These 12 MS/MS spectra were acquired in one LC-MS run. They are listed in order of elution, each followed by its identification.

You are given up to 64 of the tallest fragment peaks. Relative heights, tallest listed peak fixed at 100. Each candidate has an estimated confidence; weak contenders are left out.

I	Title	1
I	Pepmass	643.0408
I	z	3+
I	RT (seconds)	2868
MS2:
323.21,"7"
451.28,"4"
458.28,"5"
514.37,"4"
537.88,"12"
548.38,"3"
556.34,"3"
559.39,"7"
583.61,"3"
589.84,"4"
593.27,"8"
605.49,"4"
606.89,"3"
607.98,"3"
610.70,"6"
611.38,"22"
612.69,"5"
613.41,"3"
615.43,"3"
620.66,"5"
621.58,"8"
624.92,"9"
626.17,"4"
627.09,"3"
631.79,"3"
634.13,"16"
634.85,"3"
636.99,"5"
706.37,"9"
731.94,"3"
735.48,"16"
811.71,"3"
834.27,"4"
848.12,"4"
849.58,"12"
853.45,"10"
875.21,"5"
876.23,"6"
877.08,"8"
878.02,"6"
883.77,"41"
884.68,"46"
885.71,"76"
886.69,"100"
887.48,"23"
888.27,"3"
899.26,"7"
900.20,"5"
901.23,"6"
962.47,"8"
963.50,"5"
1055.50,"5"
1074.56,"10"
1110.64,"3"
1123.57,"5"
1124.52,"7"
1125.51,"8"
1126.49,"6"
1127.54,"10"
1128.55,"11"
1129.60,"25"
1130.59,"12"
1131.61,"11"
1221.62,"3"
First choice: (+304.21)-C(+57.02)QIFPSK(+304.21)PVSR 90%
Modifications: a TMTpro tag on the N-terminus, carbamidomethylation on C1 and a TMTpro tag on K7; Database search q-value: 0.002; Taxon: Homo sapiens
Annotated peaks:
y4: 458.28
y7(2+): 537.88
b2: 593.27
y8(2+): 611.38
b3: 706.37
y10(2+): 731.94
b7(2+): 735.48
b4: 853.45
b10(2+): 877.08
y7: 1074.56
y8: 1221.62

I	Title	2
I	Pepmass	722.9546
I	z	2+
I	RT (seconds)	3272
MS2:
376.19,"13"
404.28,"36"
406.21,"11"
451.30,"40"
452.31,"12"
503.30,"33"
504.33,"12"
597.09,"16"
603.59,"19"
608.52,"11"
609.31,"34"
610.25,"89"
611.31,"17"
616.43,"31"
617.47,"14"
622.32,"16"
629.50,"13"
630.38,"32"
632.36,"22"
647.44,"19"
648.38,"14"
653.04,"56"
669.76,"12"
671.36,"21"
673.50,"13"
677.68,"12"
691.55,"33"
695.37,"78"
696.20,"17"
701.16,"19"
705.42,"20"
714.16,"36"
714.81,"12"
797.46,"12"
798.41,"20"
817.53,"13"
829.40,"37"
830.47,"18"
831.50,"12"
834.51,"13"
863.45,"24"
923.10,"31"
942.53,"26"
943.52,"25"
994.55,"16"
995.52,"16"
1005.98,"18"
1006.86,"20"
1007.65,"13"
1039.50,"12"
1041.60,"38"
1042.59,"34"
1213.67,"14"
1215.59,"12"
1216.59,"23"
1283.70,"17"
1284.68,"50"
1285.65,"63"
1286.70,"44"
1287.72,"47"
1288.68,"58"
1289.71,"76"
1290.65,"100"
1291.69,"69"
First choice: (+304.21)-VVLGTGYK(+304.21) 99%
Modifications: a TMTpro tag on the N-terminus and a TMTpro tag on K8; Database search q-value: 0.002; Taxon: Homo sapiens
Annotated peaks:
a1: 376.19
b1: 404.28
y1: 451.30
y1 M+1: 452.31
b2: 503.30
b2 M+1: 504.33
b3: 616.43
b3 M+1: 617.47
y3: 671.36
b4: 673.50
prec-H2O(2+): 714.16
y5: 829.40
y5 M+1: 830.47
y6: 942.53
b7: 994.55
y7: 1041.60

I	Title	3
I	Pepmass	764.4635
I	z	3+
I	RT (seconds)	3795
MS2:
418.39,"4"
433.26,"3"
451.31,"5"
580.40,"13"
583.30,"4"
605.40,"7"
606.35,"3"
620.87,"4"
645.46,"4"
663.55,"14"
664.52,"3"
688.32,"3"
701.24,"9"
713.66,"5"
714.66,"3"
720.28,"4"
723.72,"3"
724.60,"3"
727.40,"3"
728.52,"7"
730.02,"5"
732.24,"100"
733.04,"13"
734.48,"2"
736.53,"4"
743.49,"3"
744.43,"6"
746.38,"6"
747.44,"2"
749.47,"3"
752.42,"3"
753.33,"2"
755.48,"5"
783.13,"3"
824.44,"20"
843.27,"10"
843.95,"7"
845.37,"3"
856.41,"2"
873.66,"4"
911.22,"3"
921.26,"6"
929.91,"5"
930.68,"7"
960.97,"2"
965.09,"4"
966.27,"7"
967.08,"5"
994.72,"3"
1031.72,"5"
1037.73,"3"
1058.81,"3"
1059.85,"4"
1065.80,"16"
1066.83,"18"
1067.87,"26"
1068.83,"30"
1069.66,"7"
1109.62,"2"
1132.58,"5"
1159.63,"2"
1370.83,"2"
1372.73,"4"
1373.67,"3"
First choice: (+304.21)-QLVVTATDK(+304.21)FEK(+304.21) 90%
Modifications: a TMTpro tag on the N-terminus, a TMTpro tag on K9 and a TMTpro tag on K12; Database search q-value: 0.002; Taxon: Homo sapiens
Annotated peaks:
y1: 451.31
y2: 580.40
b3: 645.46
b4: 744.43
b9(2+): 783.13
y9(2+): 824.44
y10(2+): 873.66
b8: 1132.58
y4: 1159.63

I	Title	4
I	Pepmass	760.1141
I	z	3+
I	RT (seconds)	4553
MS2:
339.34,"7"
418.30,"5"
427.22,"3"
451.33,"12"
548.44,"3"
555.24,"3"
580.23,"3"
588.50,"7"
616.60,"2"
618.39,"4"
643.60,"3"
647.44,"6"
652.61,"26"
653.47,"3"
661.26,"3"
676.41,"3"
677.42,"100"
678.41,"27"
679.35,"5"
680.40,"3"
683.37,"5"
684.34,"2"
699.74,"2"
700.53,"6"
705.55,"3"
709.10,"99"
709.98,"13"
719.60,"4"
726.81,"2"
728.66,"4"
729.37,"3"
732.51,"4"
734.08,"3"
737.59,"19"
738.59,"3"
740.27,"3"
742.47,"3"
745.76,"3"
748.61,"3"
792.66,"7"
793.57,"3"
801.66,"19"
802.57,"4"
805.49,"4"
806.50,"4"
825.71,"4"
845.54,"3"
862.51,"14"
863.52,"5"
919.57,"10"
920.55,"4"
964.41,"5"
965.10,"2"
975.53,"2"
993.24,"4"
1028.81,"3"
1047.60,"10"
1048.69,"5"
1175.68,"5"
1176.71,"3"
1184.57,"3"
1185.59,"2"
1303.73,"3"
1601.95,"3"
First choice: (+304.21)-ISLSTLQQQLGQPEK(+304.21) 99%
Modifications: a TMTpro tag on the N-terminus and a TMTpro tag on K15; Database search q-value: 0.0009; Taxon: Homo sapiens
Annotated peaks:
y3(2+): 339.34
b1: 418.30
y1: 451.33
b8(2+): 588.50
b3: 618.39
b9(2+): 652.61
y3: 677.42
y3 M+1: 678.41
b4: 705.55
b10(2+): 709.10
b11(2+): 737.59
b12(2+): 801.66
y4: 805.49
b5: 806.50
y5-NH3: 845.54
y5: 862.51
y5 M+1: 863.52
b6: 919.57
b6 M+1: 920.55
y6: 975.53
b7: 1047.60
b7 M+1: 1048.69
b8: 1175.68
b8 M+1: 1176.71
b9: 1303.73
b12: 1601.95

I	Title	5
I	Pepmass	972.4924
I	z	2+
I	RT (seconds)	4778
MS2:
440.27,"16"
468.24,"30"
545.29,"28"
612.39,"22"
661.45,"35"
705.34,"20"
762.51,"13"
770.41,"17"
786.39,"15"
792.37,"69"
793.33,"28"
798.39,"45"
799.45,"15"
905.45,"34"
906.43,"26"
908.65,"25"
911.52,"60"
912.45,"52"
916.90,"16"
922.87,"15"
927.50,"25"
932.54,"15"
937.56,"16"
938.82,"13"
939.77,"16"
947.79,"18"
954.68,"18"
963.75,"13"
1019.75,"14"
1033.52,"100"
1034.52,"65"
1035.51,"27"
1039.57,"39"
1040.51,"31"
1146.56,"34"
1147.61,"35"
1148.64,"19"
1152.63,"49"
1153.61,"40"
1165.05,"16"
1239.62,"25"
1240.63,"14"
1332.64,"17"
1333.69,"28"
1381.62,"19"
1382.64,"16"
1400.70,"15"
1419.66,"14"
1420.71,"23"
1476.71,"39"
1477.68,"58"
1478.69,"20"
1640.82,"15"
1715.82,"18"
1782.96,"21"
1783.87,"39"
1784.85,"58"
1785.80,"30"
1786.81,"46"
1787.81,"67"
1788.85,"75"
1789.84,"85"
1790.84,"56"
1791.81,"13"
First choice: (+304.21)-YGSWLGAISC(+57.02)PIC(+57.02)R 99%
Modifications: a TMTpro tag on the N-terminus, carbamidomethylation on C10 and carbamidomethylation on C13; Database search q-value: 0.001; Taxon: Homo sapiens
Annotated peaks:
a1: 440.27
b1: 468.24
y4: 545.29
b3: 612.39
y5: 705.34
a4: 770.41
y6: 792.37
y6 M+1: 793.33
b4: 798.39
b4 M+1: 799.45
y7: 905.45
b5: 911.52
prec-H2O(2+): 963.75
y9: 1033.52
y9 M+1: 1034.52
b7: 1039.57
b7 M+1: 1040.51
y10: 1146.56
b8: 1152.63
b8 M+1: 1153.61
b9: 1239.62
b9 M+1: 1240.63
y11: 1332.64
b10-H2O: 1381.62
b10-H2O M+1: 1382.64
y12: 1419.66
y13: 1476.71

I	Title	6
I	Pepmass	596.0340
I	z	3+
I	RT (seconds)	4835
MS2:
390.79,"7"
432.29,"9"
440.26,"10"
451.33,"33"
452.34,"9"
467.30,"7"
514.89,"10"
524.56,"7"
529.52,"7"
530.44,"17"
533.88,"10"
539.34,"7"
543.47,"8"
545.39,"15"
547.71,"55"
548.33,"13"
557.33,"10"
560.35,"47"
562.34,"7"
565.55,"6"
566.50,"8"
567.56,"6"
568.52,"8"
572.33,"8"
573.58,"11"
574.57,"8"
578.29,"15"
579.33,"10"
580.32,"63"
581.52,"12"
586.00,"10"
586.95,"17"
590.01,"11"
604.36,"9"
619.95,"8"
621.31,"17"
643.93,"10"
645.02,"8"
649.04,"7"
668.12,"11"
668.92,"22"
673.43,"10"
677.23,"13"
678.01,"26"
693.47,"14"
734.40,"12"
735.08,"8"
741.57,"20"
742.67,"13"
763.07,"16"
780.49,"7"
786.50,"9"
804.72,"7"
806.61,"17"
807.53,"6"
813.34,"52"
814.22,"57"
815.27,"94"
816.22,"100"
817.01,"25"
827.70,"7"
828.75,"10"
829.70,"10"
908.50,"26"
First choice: (+304.21)-ERPLSLLQLLGSR 99%
Modifications: a TMTpro tag on the N-terminus; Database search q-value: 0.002; Taxon: Homo sapiens
Annotated peaks:
y4: 432.29
y5: 545.39
b7(2+): 557.33
a2: 562.34
b2-H2O: 572.33
b8(2+): 621.31
y6: 673.43
y12(2+): 677.23
b9(2+): 678.01
b10(2+): 734.40
b11(2+): 763.07
y7: 786.50
b12(2+): 806.61

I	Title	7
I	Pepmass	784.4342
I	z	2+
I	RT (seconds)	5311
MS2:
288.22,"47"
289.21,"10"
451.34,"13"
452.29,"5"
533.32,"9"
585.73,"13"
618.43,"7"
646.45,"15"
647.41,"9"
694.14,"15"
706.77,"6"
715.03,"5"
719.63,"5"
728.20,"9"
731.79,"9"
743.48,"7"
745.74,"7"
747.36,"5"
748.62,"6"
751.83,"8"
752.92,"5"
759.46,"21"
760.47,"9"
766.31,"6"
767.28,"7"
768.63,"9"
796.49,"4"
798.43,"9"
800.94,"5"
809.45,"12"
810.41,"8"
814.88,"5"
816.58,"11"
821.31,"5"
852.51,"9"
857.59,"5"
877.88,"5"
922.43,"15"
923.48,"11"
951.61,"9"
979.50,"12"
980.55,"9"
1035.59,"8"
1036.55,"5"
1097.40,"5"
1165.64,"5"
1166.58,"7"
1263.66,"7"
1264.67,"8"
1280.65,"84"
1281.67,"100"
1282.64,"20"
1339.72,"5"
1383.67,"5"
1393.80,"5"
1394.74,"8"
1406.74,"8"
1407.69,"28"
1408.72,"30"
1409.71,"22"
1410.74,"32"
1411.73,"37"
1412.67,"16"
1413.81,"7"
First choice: (+304.21)-PMILGYWDIR 99%
Modifications: a TMTpro tag on the N-terminus; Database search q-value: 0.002; Taxon: Homo sapiens
Annotated peaks:
y2: 288.22
b2: 533.32
a3: 618.43
b3: 646.45
b4: 759.46
b4 M+1: 760.47
b5-H2O: 798.43
y6: 809.45
b5: 816.58
y7: 922.43
y7 M+1: 923.48
a6: 951.61
b6: 979.50
b6 M+1: 980.55
y8: 1035.59
y8 M+1: 1036.55
b7: 1165.64
y9: 1166.58
b8: 1280.65
b9: 1393.80

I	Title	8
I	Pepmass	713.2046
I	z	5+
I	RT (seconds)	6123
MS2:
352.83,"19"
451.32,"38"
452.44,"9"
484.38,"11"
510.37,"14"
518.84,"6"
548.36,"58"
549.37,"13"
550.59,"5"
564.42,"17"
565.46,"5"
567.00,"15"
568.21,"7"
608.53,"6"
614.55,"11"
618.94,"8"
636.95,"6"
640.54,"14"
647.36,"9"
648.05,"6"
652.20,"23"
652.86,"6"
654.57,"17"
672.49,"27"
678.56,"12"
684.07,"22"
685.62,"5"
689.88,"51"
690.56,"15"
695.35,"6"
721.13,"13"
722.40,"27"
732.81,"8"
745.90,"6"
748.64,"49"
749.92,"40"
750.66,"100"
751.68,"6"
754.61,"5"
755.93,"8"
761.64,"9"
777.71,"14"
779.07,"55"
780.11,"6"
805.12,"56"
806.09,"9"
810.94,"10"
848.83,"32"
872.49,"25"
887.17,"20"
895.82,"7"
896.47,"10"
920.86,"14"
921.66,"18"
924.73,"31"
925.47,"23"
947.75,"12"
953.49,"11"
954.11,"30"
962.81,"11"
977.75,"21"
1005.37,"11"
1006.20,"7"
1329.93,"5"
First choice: (+304.21)-K(+304.21)TEPATGFIDGDLIESFLDISRPK(+304.21) 99%
Modifications: a TMTpro tag on the N-terminus, a TMTpro tag on K1 and a TMTpro tag on K24; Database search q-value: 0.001; Taxon: Homo sapiens
Annotated peaks:
y3(2+): 352.83
y1: 451.32
y1 M+1: 452.44
b3(2+): 484.38
y6(2+): 510.37
y2: 548.36
y2 M+1: 549.37
y7(2+): 567.00
b6(2+): 618.94
y8(2+): 640.54
b7(2+): 647.36
y9(2+): 684.07
b8(2+): 721.13
y10(2+): 748.64
b9(2+): 777.71
y11(2+): 805.12
b12(2+): 920.86
y14(2+): 947.75
b13(2+): 977.75
y15(2+): 1005.37
b19(2+): 1329.93

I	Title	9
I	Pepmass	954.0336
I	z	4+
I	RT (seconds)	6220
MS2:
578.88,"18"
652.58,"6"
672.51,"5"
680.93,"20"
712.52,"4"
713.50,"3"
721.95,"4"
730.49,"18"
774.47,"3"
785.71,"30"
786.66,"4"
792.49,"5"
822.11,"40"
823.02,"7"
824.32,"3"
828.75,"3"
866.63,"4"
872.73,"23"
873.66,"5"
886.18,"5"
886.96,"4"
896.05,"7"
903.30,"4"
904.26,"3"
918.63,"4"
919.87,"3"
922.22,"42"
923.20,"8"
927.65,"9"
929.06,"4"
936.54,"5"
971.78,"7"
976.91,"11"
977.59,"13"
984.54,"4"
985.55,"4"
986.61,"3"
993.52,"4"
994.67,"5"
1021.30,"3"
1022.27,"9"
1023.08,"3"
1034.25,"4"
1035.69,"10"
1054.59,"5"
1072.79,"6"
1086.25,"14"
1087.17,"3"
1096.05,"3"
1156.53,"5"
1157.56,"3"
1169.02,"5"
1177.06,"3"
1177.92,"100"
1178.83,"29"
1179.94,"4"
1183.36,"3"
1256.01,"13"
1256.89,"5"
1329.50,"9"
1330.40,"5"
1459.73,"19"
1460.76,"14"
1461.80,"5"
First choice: (+304.21)-ATWESNYFGVPLTTVVTPEK(+304.21)PIPIFIER 90%
Modifications: a TMTpro tag on the N-terminus and a TMTpro tag on K20; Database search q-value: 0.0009; Taxon: Homo sapiens
Annotated peaks:
b7(2+): 578.88
b9(2+): 680.93
b10(2+): 730.49
y18(3+): 785.71
b4: 792.49
y11(2+): 822.11
y12(2+): 872.73
y13(2+): 922.22
b14-H2O(2+): 927.65
b14(2+): 936.54
y14(2+): 971.78
y8: 984.54
b6: 993.52
y15(2+): 1022.27
b16(2+): 1035.69
y16(2+): 1072.79
b17(2+): 1086.25
b7: 1156.53
b7 M+1: 1157.56
y18(2+): 1177.92
y20(2+): 1256.01
y21(2+): 1329.50
b10: 1459.73
b10 M+1: 1460.76

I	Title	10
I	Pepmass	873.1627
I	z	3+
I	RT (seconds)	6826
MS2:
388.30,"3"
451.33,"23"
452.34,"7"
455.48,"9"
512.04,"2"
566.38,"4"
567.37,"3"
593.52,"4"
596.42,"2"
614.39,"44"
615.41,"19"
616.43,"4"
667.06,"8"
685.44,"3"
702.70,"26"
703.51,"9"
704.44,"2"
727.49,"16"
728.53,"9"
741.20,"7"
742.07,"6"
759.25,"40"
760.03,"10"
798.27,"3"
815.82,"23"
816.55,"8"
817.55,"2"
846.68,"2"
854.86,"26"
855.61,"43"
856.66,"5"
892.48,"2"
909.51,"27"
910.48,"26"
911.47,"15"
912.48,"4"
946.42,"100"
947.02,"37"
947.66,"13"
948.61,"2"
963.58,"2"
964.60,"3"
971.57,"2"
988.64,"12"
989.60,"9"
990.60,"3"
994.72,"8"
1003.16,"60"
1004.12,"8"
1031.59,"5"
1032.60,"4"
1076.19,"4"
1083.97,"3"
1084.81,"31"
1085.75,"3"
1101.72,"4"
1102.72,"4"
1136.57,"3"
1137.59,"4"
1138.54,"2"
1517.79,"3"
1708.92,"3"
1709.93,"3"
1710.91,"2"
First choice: (+304.21)-QLGEEGITAEAILNFLYK(+304.21) 90%
Modifications: a TMTpro tag on the N-terminus and a TMTpro tag on K18; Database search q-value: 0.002; Taxon: Homo sapiens
Annotated peaks:
y1: 451.33
y1 M+1: 452.34
b9-H2O(2+): 593.52
y2-H2O: 596.42
y2: 614.39
y2 M+1: 615.41
b10(2+): 667.06
b11(2+): 702.70
y3: 727.49
y3 M+1: 728.53
b12(2+): 759.25
b13(2+): 815.82
b15(2+): 946.42
y5-NH3: 971.57
y5: 988.64
b7: 1031.59
b7 M+1: 1032.60
y6: 1101.72

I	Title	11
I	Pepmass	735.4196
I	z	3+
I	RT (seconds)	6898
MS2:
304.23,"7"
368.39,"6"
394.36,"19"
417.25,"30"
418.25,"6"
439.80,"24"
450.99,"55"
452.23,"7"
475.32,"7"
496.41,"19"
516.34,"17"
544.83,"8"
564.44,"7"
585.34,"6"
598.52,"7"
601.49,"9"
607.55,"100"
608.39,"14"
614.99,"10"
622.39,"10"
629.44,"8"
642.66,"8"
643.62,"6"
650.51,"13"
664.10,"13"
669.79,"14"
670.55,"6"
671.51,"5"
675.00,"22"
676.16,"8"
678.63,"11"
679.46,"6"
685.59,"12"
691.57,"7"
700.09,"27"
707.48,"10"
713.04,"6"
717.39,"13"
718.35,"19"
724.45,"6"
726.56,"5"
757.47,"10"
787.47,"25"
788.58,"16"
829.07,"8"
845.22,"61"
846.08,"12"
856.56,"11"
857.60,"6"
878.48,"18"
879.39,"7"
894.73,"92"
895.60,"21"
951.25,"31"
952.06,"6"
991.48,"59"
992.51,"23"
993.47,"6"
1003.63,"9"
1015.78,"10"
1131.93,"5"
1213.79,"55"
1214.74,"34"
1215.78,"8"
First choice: (+304.21)-GIDQC(+57.02)IPLFVQLVLER 99%
Modifications: a TMTpro tag on the N-terminus and carbamidomethylation on C5; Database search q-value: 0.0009; Taxon: Homo sapiens
Annotated peaks:
y2: 304.23
y3: 417.25
y3 M+1: 418.25
b2: 475.32
b6(2+): 496.41
y4: 516.34
b7(2+): 544.83
y10-H2O(2+): 598.52
b8(2+): 601.49
y10(2+): 607.55
y5: 629.44
y11(2+): 664.10
b9(2+): 675.00
b4: 718.35
b10(2+): 724.45
y6: 757.47
b12(2+): 845.22
y7: 856.56
y7 M+1: 857.60
b5: 878.48
b5 M+1: 879.39
b13(2+): 894.73
b14(2+): 951.25
b6: 991.48
b6 M+1: 992.51
y8: 1003.63
b15(2+): 1015.78
y10: 1213.79
y10 M+1: 1214.74

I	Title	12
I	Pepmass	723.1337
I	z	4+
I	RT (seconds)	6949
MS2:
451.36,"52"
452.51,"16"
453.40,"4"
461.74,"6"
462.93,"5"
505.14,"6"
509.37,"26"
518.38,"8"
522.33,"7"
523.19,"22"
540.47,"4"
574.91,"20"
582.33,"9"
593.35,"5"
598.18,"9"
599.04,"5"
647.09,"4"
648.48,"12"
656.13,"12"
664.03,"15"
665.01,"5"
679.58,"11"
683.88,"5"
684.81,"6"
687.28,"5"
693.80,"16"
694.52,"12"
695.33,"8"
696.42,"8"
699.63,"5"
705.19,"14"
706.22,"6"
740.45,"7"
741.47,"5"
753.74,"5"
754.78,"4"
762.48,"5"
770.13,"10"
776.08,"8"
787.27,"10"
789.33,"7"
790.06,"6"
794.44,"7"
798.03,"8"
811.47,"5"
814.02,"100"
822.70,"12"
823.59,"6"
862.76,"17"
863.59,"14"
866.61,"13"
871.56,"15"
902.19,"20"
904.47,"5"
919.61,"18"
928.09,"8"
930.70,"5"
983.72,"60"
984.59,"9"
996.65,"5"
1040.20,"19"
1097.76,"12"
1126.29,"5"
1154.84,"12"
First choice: (+304.21)-AGC(+57.02)EVTILFADLHAYLDNMK(+304.21) 99%
Modifications: a TMTpro tag on the N-terminus, carbamidomethylation on C3 and a TMTpro tag on K20; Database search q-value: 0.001; Taxon: Homo sapiens
Annotated peaks:
y1: 451.36
y1 M+1: 452.51
y2: 582.33
b3: 593.35
y8(2+) or b9(2+): 648.48
b10(2+): 683.88
y10(2+): 762.48
y4-NH3: 794.44
y4: 811.47
y18-H2O(3+) or b19(3+): 814.02
b13(2+): 866.61
y12(2+): 871.56
b14(2+): 902.19
b6-H2O: 904.47
y13(2+): 928.09
b15(2+): 983.72
b16(2+): 1040.20
b17(2+): 1097.76
b18(2+): 1154.84

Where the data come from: Taxonomy: Homo sapiens. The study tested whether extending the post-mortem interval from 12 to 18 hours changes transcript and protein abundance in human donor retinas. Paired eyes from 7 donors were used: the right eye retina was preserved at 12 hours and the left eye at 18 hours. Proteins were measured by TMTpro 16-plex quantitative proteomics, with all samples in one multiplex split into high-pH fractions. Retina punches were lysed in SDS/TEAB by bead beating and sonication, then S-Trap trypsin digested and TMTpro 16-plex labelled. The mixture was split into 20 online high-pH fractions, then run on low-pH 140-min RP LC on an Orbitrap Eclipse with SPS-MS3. Sample details: material: retina (macular punch inferior to fovea); mixed in multiplex: post-mortem interval 12 h and 18 h, 7 donors; fraction: high pH fraction 33% acetonitrile. The digesting enzyme was trypsin. Spectra were recorded on Orbitrap Eclipse using CID fragmentation. Fragment tolerance: 0.5 m/z.